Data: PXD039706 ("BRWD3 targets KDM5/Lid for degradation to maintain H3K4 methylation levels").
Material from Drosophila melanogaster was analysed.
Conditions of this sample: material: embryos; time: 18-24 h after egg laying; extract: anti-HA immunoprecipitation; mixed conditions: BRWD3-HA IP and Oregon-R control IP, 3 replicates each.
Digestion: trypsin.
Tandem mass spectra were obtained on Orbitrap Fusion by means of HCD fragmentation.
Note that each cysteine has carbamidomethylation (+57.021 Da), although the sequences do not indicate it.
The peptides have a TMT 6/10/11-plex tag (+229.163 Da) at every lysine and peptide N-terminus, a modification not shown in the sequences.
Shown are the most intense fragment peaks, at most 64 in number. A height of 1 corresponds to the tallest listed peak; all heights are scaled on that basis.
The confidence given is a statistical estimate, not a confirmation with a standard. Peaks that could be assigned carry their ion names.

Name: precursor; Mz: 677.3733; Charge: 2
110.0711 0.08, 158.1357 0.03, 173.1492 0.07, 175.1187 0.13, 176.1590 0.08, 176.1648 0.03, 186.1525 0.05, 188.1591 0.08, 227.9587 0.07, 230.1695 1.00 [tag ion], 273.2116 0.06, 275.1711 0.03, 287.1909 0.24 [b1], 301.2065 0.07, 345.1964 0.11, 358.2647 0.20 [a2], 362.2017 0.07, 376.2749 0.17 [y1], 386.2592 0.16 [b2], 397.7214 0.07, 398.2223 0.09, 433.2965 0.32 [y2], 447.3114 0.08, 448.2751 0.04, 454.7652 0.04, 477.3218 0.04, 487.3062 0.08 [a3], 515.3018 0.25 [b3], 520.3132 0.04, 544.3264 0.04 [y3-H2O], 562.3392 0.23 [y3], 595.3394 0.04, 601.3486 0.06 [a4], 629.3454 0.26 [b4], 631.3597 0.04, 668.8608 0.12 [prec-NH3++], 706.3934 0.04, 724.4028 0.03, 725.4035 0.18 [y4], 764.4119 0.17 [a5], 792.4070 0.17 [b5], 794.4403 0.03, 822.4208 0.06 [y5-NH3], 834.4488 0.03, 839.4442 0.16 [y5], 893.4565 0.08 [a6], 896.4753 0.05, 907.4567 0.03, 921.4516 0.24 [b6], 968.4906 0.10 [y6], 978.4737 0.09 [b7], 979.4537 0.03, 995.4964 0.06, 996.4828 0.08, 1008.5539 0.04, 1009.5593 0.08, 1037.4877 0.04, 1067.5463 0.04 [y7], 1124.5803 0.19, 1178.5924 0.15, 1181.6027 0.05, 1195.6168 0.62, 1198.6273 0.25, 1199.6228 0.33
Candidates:
1. GVENYEGK (confidence 99%)
Modifications: only the fixed ones
Monoisotopic mass: 1352.7342 Da
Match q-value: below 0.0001
Order taken from the database: none